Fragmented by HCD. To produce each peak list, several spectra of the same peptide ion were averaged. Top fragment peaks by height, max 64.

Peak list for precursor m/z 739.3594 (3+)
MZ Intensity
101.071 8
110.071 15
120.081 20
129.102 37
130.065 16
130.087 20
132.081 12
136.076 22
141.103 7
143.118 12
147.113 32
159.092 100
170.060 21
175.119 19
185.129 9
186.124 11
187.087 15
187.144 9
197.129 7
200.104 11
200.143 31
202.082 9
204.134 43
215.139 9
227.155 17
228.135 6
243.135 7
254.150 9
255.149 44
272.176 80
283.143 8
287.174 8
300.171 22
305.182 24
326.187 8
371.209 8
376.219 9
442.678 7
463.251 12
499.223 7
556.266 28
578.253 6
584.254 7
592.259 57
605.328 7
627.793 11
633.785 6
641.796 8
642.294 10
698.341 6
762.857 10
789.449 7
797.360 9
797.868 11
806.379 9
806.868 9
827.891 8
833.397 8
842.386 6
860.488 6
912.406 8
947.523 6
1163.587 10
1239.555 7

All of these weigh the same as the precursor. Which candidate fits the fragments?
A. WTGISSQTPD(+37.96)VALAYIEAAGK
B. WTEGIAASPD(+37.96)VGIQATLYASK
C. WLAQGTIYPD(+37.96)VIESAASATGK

WLAQGTIYPD(+37.96)VIESAASATGK, labeled C. The b and y ion matches total 2 for A, 2 for B and 9 for C.

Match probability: 99%
Annotation:
Q immonium: 101.07
y_1-H2O: 129.10
y_1-NH3: 130.09
Y immonium: 136.08
y_1: 147.11
W immonium: 159.09
internal LA: 185.13
y_2-H2O: 186.12
internal TI-CO: 187.14
internal TI-H2O: 197.13
internal AQ: 200.10
y_2: 204.13
internal TI: 215.14
internal IE: 243.14
a_2: 272.18
y_3-H2O: 287.17
b_2: 300.17
y_3: 305.18
b_3: 371.21
y_4: 376.22
y_5: 463.25
y_7: 605.33
y_13-NH3++: 633.79
y_13++: 642.29